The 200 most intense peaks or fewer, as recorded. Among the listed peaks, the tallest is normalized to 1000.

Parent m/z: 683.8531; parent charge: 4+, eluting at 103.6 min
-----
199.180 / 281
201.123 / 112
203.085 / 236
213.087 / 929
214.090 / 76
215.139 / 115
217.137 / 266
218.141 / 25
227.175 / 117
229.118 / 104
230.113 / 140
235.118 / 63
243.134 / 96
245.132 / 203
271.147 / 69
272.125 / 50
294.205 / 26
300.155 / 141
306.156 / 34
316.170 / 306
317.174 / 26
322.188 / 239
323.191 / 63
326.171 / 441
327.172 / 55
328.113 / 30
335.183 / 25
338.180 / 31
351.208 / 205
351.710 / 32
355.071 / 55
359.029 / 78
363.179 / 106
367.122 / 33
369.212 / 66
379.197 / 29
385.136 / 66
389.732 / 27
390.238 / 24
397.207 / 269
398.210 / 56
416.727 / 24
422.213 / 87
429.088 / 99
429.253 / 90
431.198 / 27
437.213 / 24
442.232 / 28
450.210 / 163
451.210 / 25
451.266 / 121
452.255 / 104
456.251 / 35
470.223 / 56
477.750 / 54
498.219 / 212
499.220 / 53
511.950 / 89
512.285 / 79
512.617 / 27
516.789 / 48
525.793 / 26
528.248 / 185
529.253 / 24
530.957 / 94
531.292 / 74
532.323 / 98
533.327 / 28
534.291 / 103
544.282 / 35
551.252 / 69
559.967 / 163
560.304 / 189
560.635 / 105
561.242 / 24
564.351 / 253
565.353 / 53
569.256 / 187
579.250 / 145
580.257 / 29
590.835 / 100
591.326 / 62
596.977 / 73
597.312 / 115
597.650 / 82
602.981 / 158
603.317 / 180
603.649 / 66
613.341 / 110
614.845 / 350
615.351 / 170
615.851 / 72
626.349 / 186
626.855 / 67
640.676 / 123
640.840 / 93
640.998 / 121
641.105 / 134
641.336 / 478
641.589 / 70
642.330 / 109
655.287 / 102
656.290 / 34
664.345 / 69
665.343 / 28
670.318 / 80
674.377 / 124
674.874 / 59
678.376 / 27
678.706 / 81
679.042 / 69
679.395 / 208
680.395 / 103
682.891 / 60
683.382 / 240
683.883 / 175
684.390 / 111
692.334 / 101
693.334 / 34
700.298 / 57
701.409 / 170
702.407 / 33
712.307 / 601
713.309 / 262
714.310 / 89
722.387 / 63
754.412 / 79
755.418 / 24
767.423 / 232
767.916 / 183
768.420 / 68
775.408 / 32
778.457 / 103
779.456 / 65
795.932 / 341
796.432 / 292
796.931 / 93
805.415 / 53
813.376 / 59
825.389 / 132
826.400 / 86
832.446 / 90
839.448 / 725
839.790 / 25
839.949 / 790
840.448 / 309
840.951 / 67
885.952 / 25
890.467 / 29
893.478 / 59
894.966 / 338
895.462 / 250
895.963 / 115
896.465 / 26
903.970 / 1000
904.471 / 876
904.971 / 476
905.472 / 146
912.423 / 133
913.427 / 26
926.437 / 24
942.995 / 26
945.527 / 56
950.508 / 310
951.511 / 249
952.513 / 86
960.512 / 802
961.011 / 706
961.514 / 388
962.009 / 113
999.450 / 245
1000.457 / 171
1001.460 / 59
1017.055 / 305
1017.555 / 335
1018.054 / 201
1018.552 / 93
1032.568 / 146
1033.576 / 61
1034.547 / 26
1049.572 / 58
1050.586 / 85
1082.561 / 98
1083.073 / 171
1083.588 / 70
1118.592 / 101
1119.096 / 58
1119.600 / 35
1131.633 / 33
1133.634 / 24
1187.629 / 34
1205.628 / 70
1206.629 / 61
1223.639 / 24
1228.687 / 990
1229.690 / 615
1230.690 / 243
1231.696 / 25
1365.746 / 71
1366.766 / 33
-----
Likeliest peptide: GDPDLAMLIESGPAHPVSLMHLIYR, probability 99%
Molecular formula: C122H194N32O35S2
Theoretical neutral mass: 2731.3826 Da
Precursor mass error: +0.3 ppm
Intensity explained: 69%
Cleavages seen: 20 of 24
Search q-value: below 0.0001
Protein match: Patatin (Pden_0721, A1AZY9)
Neutral mass: 2731.383 Da
Annotation:
- 199.180: LI-CO internal
- 201.123: SL internal
- 203.085: AM internal
- 213.087: DP internal
- 214.090: DP internal 13C
- 215.139: IE-CO internal
- 217.137: ML-CO internal
- 218.141: ML-CO internal 13C
- 227.175: LI internal
- 229.118: DL internal
- 243.134: IE internal
- 245.132: ML internal
- 300.155: DLA internal
- 316.170: LAM internal
- 317.174: LAM internal 13C
- 326.171: PDL internal
- 327.172: PDL internal 13C
- 328.113: DPD internal
- 338.180: y2
- 351.208: y5²⁺
- 351.710: y5²⁺ 13C
- 363.179: GPAH internal
- 367.122: b4-H2O
- 385.136: b4
- 390.238: LIY internal
- 397.207: PDLA internal
- 398.210: PDLA internal 13C
- 416.727: y6²⁺
- 429.253: LAML internal
- 431.198: DLAM internal
- 451.266: y3
- 470.223: a5
- 498.219: b5
- 499.220: b5 13C
- 511.950: y13³⁺
- 512.285: y13³⁺ 13C
- 512.617: y13³⁺ 13C2
- 516.789: y8²⁺
- 528.248: PDLAM internal
- 529.253: PDLAM internal 13C
- 530.957: y14³⁺
- 531.292: y14³⁺ 13C
- 559.967: y15³⁺
- 560.304: y15³⁺ 13C
- 560.635: y15³⁺ 13C2
- 564.351: y4
- 565.353: y4 13C
- 569.256: b6
- 602.981: y16³⁺
- 603.317: y16³⁺ 13C
- 603.649: y16³⁺ 13C2
- 614.845: y10²⁺
- 615.351: y10²⁺ 13C
- 615.851: y10²⁺ 13C2
- 640.676: y17³⁺
- 640.840: y23⁴⁺
- 641.336: PDLAML internal
- 665.343: PVSLMH internal
- 674.377: y11-H2O²⁺
- 674.874: y11-H2O²⁺ 13C
- 678.376: y18³⁺
- 700.298: b7
- 701.409: y5
- 702.407: y5 13C
- 767.423: y13²⁺
- 795.932: y14²⁺
- 796.432: y14²⁺ 13C
- 796.931: y14²⁺ 13C2
- 813.376: b8
- 832.446: y6
- 839.448: y15²⁺
- 839.949: y15²⁺ 13C
- 840.448: y15²⁺ 13C2
- 840.951: y15²⁺ 13C3
- 894.966: y16-H2O²⁺
- 895.462: y16-H2O²⁺ 13C
- 895.963: y16-H2O²⁺ 13C2
- 896.465: y16-H2O²⁺ 13C3
- 903.970: y16²⁺
- 904.471: y16²⁺ 13C
- 904.971: y16²⁺ 13C2
- 905.472: y16²⁺ 13C3
- 945.527: y7
- 960.512: y17²⁺
- 961.011: y17²⁺ 13C
- 961.514: y17²⁺ 13C2
- 962.009: y17²⁺ 13C3
- 1017.055: y18²⁺
- 1017.555: y18²⁺ 13C
- 1018.054: y18²⁺ 13C2
- 1018.552: y18²⁺ 13C3
- 1032.568: y8
- 1033.576: y8 13C
- 1131.633: y9
- 1223.639: y22-NH3²⁺
- 1228.687: y10
- 1229.690: y10 13C
- 1230.690: y10 13C2
- 1231.696: y10 13C3
- 1365.746: y11
Probably mixed in: HPALLFVDGVSSIGSMDFR [z=3] - b2 235.118, b3 306.156, y2 322.188, y3 437.213, b5 532.323, y5 655.287, b6 679.395, y6 712.307, b7 778.457, y7 825.389, y8 912.423, b9 950.508, y9 999.450, b10 1049.572

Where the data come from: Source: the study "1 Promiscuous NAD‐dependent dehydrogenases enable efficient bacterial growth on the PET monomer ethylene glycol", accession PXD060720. Organism of origin: Paracoccus denitrificans SD1. Recorded for this sample: material: cells. enzyme=trypsin. Instrument and fragmentation method: Orbitrap Exploris 480, HCD.